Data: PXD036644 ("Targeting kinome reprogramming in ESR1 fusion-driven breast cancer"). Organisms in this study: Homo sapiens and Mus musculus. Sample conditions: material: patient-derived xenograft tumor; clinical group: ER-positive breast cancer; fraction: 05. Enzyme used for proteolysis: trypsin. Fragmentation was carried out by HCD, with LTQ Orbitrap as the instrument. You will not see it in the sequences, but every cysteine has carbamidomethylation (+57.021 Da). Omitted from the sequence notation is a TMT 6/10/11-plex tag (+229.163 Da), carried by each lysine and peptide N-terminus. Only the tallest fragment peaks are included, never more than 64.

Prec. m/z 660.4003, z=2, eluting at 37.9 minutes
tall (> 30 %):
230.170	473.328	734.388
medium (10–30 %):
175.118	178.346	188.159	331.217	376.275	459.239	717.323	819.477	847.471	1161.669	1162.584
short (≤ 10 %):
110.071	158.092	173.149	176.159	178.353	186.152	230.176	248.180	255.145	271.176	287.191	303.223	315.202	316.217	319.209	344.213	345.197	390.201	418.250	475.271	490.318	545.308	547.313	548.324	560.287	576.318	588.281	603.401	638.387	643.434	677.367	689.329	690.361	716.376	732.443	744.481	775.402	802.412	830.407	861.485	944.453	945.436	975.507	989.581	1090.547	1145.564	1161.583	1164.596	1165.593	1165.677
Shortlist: {"TSGTTGLPK": "high, 85%", "TSGTTGIPK": "very low, 10%"}
These differ only by I and L, which have the same mass.
Modified residues: only the fixed ones
Molecular formula: C52[13C]8H104N12[15N]2O18
Theoretical neutral mass: 1318.7862 Da
Error: -0.1 ppm
Bond coverage: 8 of 8
Matched peaks for the leading candidate: cleaved tag = 230.17 | y2 = 473.33 | b6 = 734.39 | b7 = 847.47 | a7 = 819.48 | y1 = 376.28 | b1 = 331.22 | b5 = 677.37 | b4 = 576.32 | y4 = 643.43 | a1 = 303.22 | b2 = 418.25 | y8 = 989.58 | y5 = 744.48 | a4 = 548.32 | b3 = 475.27 | b6-H2O = 716.38